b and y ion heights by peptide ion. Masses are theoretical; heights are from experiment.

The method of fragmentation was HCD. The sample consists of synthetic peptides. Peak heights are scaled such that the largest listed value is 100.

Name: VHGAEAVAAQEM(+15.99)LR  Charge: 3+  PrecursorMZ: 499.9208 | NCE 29
175.12 22 y1
237.13 8 b2
283.14 3 b6++
288.20 10 y2
294.16 2 b3
332.67 11 b7++
346.67 9 y5++
368.19 10 b8++
382.19 10 y6++
403.71 2 b9++
417.71 2 y7++
435.24 13 y3
532.26 2 b11++
564.28 38 y4
565.27 100 b6
567.28 9 y10++
631.31 7 y12++
664.34 53 b7
692.34 37 y5
699.84 6 y13++
735.38 28 b8
763.38 21 y6
806.42 7 b9
834.41 16 y7

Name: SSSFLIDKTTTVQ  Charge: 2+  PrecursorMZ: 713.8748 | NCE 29
147.08 100 y1
175.07 8 b2
246.14 30 y2
262.10 9 b3
347.19 3 y3
409.17 14 b4
448.24 2 y4
490.26 2 b9++
522.26 25 b5
549.29 2 y5
591.31 1 b11++
635.34 8 b6
677.38 9 y6
750.37 3 b7
792.41 43 y7
878.46 4 b8
905.49 50 y8
979.51 8 b9
1018.58 23 y9
1080.56 5 b10
1165.65 4 y10
1181.60 13 b11
1252.68 4 y11
1280.67 7 b12

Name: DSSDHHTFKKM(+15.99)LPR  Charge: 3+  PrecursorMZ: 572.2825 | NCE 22
175.12 14 y1
203.07 30 b2
330.70 43 y5++
394.74 22 y6++
405.13 30 b4
518.80 43 y8++
532.29 25 y4
587.33 50 y9++
592.28 35 b10++
655.86 100 y10++
660.39 29 y5
713.37 26 y11++
756.89 74 y12++

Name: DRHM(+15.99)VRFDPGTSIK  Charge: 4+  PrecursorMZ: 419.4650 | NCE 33
147.11 32 y1
174.12 1 y3++
205.10 11 b3++
224.64 1 y4++
260.20 10 y2
271.14 2 b6+++
272.14 8 b2
278.62 2 b4++
320.16 3 b7+++
347.23 18 y3
358.50 54 b8+++
390.85 1 b9+++
406.20 4 b6++
409.19 13 b3
409.86 1 b10+++
448.28 12 y4
479.74 11 b7++
510.78 1 y9++
537.25 100 b8++
556.23 1 b4
560.31 2 y10++
585.78 2 b9++
602.35 14 y6
614.29 16 b10++
633.83 1 y11++
664.81 2 b11++
708.33 1 b12++

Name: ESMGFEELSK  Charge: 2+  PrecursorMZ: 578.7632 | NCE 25
147.11 9 y1
217.08 15 b2
234.14 21 y2
347.23 10 y3
348.12 1 b3
376.69 3 y6++
405.14 1 b4
405.21 2 y7++
470.73 35 y8++
476.27 17 y4
514.24 3 y9++
552.21 1 b5
605.31 66 y5
752.38 30 y6
809.40 100 y7
940.44 27 y8
1027.48 6 y9